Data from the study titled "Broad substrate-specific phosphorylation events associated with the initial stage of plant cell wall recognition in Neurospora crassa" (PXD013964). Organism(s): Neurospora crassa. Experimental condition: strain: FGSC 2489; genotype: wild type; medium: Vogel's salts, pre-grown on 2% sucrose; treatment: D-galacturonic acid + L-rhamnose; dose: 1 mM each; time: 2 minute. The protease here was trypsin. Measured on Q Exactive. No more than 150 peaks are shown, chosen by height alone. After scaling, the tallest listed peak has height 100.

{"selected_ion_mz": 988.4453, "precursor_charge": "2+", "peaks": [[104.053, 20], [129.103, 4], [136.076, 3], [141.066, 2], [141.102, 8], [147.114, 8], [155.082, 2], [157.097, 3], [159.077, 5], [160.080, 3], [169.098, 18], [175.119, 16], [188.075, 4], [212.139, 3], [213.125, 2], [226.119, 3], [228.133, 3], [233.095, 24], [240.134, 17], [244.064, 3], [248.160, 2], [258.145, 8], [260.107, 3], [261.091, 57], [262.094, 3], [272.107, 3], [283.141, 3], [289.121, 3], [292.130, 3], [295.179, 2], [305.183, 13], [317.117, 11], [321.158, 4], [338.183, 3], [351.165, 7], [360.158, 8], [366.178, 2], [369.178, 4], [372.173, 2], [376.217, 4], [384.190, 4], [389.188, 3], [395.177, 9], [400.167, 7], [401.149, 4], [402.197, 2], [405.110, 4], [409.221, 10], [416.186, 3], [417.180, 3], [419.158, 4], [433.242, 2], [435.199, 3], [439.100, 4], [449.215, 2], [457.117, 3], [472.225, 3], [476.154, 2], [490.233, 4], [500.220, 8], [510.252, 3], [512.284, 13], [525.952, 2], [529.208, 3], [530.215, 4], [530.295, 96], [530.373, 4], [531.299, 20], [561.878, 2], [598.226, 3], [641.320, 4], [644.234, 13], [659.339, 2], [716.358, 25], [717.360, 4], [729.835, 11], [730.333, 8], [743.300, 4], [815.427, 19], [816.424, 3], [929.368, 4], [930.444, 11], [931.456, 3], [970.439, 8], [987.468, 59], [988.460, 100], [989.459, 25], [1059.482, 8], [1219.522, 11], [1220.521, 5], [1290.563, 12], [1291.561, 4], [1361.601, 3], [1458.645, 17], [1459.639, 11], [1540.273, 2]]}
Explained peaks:
- 147.114: y1
- 248.160: y2
- 305.183: y3
- 376.217: y4
- 433.242: y5
- 530.295: y6
- 659.339: y7
- 716.358: y8
- 815.427: y9
- 930.444: y10
- 1059.482: y11
- 1219.522: y12
- 1290.563: y13
- 1361.601: y14
- 1458.645: y15
- 729.835: y15 2+
- 261.091: b2
- 360.158: b3
- 417.180: b4
- 129.103: y1-H2O
- 512.284: y6-H2O
- 641.320: y7-H2O
- 500.220: b5-H2O
- 233.095: a2
- 389.188: a4
- 141.066: GT-H2O internal
- 141.102: PA-CO internal
- 155.082: PG internal
- 157.097: VG internal
- 159.077: GT internal
- 169.098: PA internal
- 226.119: PGA internal
- 240.134: PAA internal
- 258.145: VGT internal
- 283.141: PGAG internal
- 384.190: PGAGT internal
- 400.167: PAAC[Carbamidomethyl] internal
- 405.110: C[Carbamidomethyl]ED internal
- 529.208: PAAC[Carbamidomethyl]E internal
- 644.234: PAAC[Carbamidomethyl]ED internal
- 104.053: Imm-M
- 262.094: b2 iso1
- 531.299: y6 iso1
- 717.360: y8 iso1
- 730.333: y15 2+ iso1
- 816.424: y9 iso1
- 1220.521: y12 iso1
- 1291.561: y13 iso1
- 1459.639: y15 iso1
Match: MEVGTPAAC[Carbamidomethyl]EDVGEPGAGTK
Estimated probability: 0.99
Mods: carbamidomethylation on C9
Elemental formula: C80H130N22O32S2
Precursor error: +4.9 ppm
Backbone bonds with an ion: 18 of 19
Protein: Glucosidase 2 subunit beta (NCU05606, Q7S6V9)
Neutral mass: 1974.876 Da
Order taken from the database: M1-E2